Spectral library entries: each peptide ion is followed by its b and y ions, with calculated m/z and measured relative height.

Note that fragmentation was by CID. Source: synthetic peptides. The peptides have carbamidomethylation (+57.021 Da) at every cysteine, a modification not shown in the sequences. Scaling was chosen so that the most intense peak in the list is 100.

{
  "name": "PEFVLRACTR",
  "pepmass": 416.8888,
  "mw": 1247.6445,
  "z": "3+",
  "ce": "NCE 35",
  "mz": [227.1026, 332.1714, 374.1711, 388.7134, 438.2476, 507.2344, 511.7818, 576.3032],
  "intensity": [9, 1, 2, 3, 11, 1, 100, 32],
  "assignment": ["b2+", "y5++", "b3+", "y6++", "y7++", "y4+", "y8++", "y9++"]
}

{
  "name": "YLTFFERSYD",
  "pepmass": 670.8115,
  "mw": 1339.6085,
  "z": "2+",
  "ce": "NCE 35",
  "mz": [277.1547, 297.1081, 378.2024, 384.1401, 408.6798, 479.2451, 482.2140, 522.7611, 525.2708, 532.7378, 540.2413, 589.2798, 604.2928, 801.3818, 816.3522, 957.4828, 963.4207, 1044.5149, 1064.4684, 1207.5782],
  "intensity": [21, 6, 14, 6, 2, 8, 8, 12, 10, 14, 65, 6, 97, 8, 54, 21, 42, 30, 100, 4],
  "assignment": ["b2+", "y2+", "b3+", "y3+", "y6++", "b7++", "y7++", "b8++", "b4+", "y8++", "y4+", "y9++", "b9++", "b6+", "y6+", "b7+", "y7+", "b8+", "y8+", "b9+"]
}

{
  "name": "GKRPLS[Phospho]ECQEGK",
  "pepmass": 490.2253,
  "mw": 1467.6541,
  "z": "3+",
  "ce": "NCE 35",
  "mz": [147.1128, 171.6160, 186.1237, 204.1343, 276.6844, 311.1367, 333.1768, 342.2248, 360.1836, 375.6580, 439.2776, 459.1572, 461.2354, 504.7202, 552.3616, 564.2256, 568.7496, 621.2661, 633.2709, 642.2761, 661.7816, 706.3236, 750.3087, 917.3071, 1030.3911],
  "intensity": [2, 4, 17, 83, 17, 53, 15, 57, 11, 55, 13, 100, 47, 11, 36, 89, 23, 74, 89, 68, 21, 9, 21, 9, 4],
  "assignment": ["y1+", "b3++", "b2+", "y2+", "b5++", "y5++", "y3+", "b3+", "b6++", "y6++", "b4+", "y7++", "y4+", "b8++", "b5+", "y9++", "b9++", "y5+", "b10++", "y10++", "b11++", "y11++", "y6+", "y7+", "y8+"]
}

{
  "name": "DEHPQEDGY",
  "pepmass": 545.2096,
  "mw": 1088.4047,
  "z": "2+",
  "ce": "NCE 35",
  "mz": [182.0812, 239.1026, 240.0979, 245.0768, 354.1296, 382.1357, 454.6727, 479.1885, 483.1722, 607.2471, 708.2835, 736.2897, 845.3424, 851.3166, 908.3381],
  "intensity": [37, 35, 2, 7, 20, 30, 15, 2, 15, 46, 22, 57, 11, 70, 100],
  "assignment": ["y1+", "y2+", "b4++", "b2+", "y3+", "b3+", "b8++", "b4+", "y4+", "b5+", "y6+", "b6+", "y7+", "b7+", "b8+"]
}

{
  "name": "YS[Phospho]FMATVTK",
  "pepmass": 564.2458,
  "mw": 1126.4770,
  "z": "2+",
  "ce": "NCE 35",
  "mz": [224.6419, 248.1605, 260.1605, 325.6807, 331.0690, 347.2289, 399.2149, 448.2766, 478.1374, 482.7141, 519.3137, 609.1779, 650.3542, 680.2150, 781.2626, 797.4226, 880.3311, 964.4210],
  "intensity": [1, 23, 7, 4, 33, 24, 19, 81, 15, 11, 93, 13, 99, 9, 2, 100, 3, 17],
  "assignment": ["y4++", "y2+", "y5++", "y6++", "b2+", "y3+", "y7++", "y4+", "b3+", "y8++", "y5+", "b4+", "y6+", "b5+", "b6+", "y7+", "b7+", "y8+"]
}

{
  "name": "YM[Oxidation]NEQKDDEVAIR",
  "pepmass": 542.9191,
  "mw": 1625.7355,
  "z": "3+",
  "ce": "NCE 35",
  "mz": [175.1190, 229.6579, 288.2030, 294.1792, 311.1060, 359.2401, 405.6762, 425.1489, 458.3085, 463.1896, 473.2536, 520.7031, 537.2829, 554.1915, 585.2244, 587.3511, 601.8042, 634.7586, 658.8257, 670.2772, 682.2501, 702.3781, 732.3434, 810.3451, 817.4050, 925.3720, 1040.3989, 1169.4415],
  "intensity": [2, 25, 5, 3, 12, 35, 1, 2, 32, 11, 9, 17, 14, 6, 15, 15, 4, 8, 100, 3, 6, 8, 17, 2, 8, 1, 2, 3],
  "assignment": ["y1+", "y4++", "y2+", "y5++", "b2+", "y3+", "b6++", "b3+", "y4+", "b7++", "y8++", "b8++", "y9++", "b4+", "b9++", "y5+", "y10++", "b10++", "y11++", "b11++", "b5+", "y6+", "y12++", "b6+", "y7+", "b7+", "b8+", "b9+"]
}

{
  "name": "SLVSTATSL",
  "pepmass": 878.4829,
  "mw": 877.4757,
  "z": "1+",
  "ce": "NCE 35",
  "mz": [300.1918, 320.1816, 387.2238, 488.2715, 492.2664, 559.3086, 579.2985, 660.3563, 678.3668, 747.3883],
  "intensity": [2, 4, 4, 11, 17, 59, 43, 87, 26, 100],
  "assignment": ["b3+", "y3+", "b4+", "b5+", "y5+", "b6+", "y6+", "b7+", "y7+", "b8+"]
}